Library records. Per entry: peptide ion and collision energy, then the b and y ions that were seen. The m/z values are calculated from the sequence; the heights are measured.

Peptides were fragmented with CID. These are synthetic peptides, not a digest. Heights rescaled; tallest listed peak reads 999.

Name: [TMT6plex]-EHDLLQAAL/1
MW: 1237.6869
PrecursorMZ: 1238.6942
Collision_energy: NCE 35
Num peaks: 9
359.213 20 b1
496.272 50 b2
611.299 460 b3
724.383 290 b4
837.467 509 b5
880.489 90 y8
965.525 779 b6
1036.562 899 b7
1107.600 999 b8

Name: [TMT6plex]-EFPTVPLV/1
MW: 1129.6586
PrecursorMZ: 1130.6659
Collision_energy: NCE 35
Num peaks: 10
328.223 10 y3
359.213 70 b1
506.281 270 b2
603.334 30 b3
625.392 30 y6
704.382 280 b4
772.460 50 y7
803.450 999 b5
900.503 10 b6
1013.587 50 b7

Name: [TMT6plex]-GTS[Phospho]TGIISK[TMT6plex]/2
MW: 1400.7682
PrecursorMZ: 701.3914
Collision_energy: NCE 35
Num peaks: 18
287.192 80 b1
345.242 40 y4^2
376.276 340 y1
388.239 120 b2
463.308 629 y2
555.238 70 b3
558.299 280 y8^2
576.392 649 y3
656.285 70 b4
689.476 100 y4
713.307 40 b5
746.497 400 y5
826.391 360 b6
847.545 999 y6
939.475 270 b7
1014.543 30 y7
1026.507 40 b8
1115.591 20 y8

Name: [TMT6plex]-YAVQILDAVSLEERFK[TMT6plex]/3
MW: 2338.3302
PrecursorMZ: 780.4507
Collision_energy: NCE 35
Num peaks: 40
340.226 100 y3^2
376.276 140 y1
393.234 120 b1
404.748 130 y4^2
464.271 190 b2
469.269 10 y5^2
523.344 180 y2
525.811 60 y6^2
563.339 190 b3
569.327 60 y7^2
618.861 20 y8^2
654.380 999 y9^2
679.445 40 y3
691.398 360 b4
711.893 100 y10^2
768.435 110 y11^2
804.482 220 b5
808.488 50 y4
824.977 120 y12^2
889.006 170 y13^2
909.004 110 b14^2
917.566 90 b6
937.530 70 y5
938.541 270 y14^2
974.059 370 y15^2
982.538 100 b15^2
1032.593 410 b7
1050.615 60 y6
1103.630 90 b8
1137.646 130 y7
1202.698 60 b9
1236.715 30 y8
1289.730 20 b10
1307.752 60 y9
1402.814 10 b11
1422.779 40 y10
1531.857 30 b12
1535.863 50 y11
1648.947 20 y12
1660.900 20 b13

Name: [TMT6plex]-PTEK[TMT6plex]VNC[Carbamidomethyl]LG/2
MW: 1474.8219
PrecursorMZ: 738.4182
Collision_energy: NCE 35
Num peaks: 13
428.271 50 b2
457.789 200 b4^2
507.323 210 b5^2
557.313 190 b3
564.345 430 b6^2
644.360 999 b7^2
700.902 969 b8^2
914.571 70 b4
919.523 210 y6
1013.640 70 b5
1048.566 70 y7
1127.682 50 b6
1149.614 60 y8

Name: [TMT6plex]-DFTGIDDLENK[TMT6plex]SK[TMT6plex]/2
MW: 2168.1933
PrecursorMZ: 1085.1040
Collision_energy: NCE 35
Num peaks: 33
345.197 140 b1
376.276 110 y1
463.308 70 y2
492.266 100 b2
588.871 210 y6^2
593.313 110 b3
646.385 170 y7^2
650.335 130 b4
703.898 20 y8^2
760.440 20 y9^2
763.419 140 b5
788.951 90 y10^2
820.566 120 y3
839.475 70 y11^2
853.954 60 b11^2
878.446 689 b6
897.470 90 b12^2
913.009 999 y12^2
934.609 350 y4
993.473 759 b7
1063.651 170 y5
1106.557 60 b8
1176.735 739 y6
1235.599 170 b9
1291.762 629 y7
1349.642 60 b10
1406.789 210 y8
1519.873 40 y9
1576.895 100 y10
1677.942 80 y11
1706.900 40 b11
1793.932 40 b12
1825.011 110 y12

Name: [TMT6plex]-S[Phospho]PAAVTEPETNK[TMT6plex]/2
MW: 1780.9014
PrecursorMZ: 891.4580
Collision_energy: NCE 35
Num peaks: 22
376.276 80 y1
397.169 430 b1
473.756 20 y6^2
490.319 40 y2
565.258 130 b3
591.366 130 y3
609.332 20 y9^2
636.296 250 b4
693.377 30 y11^2
720.409 30 y4
735.364 280 b5
817.462 869 y5
836.412 20 b6
946.504 150 y6
965.454 210 b7
1047.552 450 y7
1146.620 350 y8
1191.550 40 b9
1217.657 170 y9
1288.695 10 y10
1385.747 999 y11
1406.640 20 b11

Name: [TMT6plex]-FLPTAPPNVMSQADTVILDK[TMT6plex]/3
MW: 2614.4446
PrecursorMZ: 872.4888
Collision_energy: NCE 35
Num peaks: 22
376.276 226 y1
377.239 81 b1
490.323 306 b2
491.303 483 y2
604.387 532 y3
616.358 32 y9^2
659.874 16 y10^2
688.423 97 b4
717.471 999 y4
725.395 32 y11^2
759.460 870 b5
816.539 81 y5
856.513 48 b6
917.587 48 y6
929.003 193 y15^2
1032.614 129 y7
1103.651 64 y8
1166.677 48 b9
1297.718 64 b10
1318.742 32 y10
1384.750 32 b11
1512.808 16 b12

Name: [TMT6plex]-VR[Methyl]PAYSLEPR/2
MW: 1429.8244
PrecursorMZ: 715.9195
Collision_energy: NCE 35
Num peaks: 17
272.172 430 y2
329.239 20 b1
499.355 40 b2
514.298 10 y4
515.816 20 b7^2
551.804 10 y9^2
580.337 70 b8^2
596.408 20 b3
601.330 10 y5
628.864 20 b9^2
667.445 20 b4
830.509 10 b5
917.541 10 b6
932.484 100 y8
1030.625 50 b7
1159.667 999 b8
1256.720 30 b9